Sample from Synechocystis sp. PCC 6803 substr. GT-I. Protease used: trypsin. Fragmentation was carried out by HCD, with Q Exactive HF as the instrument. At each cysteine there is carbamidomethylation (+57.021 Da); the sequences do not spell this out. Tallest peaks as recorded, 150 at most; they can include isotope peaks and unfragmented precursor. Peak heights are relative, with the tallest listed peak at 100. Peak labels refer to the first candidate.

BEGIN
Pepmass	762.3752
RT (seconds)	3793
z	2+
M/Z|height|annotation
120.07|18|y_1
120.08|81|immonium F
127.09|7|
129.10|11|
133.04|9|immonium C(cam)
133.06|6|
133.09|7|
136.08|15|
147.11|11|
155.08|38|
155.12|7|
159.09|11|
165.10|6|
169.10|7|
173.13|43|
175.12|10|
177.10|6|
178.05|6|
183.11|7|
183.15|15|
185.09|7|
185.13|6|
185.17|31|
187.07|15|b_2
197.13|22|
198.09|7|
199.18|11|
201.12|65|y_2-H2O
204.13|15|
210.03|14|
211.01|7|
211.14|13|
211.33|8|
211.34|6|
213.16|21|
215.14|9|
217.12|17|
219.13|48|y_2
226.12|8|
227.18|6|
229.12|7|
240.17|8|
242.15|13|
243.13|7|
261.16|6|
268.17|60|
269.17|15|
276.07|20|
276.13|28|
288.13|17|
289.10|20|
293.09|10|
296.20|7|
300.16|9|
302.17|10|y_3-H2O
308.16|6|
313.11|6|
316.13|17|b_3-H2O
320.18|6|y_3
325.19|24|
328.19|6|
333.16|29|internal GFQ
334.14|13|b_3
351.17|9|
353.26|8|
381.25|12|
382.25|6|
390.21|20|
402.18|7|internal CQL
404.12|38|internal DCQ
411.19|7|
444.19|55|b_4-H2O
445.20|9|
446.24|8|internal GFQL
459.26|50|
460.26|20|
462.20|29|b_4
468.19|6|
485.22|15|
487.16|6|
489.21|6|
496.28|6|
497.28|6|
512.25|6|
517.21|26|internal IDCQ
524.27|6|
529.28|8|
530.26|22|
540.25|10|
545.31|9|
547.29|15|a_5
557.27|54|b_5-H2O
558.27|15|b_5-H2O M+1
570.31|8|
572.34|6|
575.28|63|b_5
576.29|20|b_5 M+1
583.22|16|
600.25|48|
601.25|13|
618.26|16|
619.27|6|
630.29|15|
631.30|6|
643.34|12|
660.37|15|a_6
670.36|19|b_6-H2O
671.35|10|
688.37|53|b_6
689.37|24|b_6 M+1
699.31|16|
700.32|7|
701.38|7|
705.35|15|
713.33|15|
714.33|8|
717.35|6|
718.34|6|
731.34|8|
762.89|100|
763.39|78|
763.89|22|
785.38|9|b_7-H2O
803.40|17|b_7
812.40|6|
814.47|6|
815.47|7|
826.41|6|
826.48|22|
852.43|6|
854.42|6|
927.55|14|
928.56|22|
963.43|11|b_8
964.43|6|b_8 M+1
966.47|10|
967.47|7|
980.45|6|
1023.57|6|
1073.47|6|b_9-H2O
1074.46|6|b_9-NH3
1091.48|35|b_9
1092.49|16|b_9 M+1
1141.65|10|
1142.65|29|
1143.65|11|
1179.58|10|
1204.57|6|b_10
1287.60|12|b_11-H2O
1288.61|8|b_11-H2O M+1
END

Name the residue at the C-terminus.
T = threonine.

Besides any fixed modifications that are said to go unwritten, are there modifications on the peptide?
Negative.

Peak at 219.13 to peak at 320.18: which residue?
gap=101.05; residue=threonine (T); residue mass=101.05

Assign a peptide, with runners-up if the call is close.
* EGFQLIDCQLTVT (confident)

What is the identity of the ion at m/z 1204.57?
The signal at m/z 1204.57 corresponds to b_10, namely the first 10 residues (EGFQLIDCQL), charge 1+.

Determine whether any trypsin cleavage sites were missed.
The peptide contains none.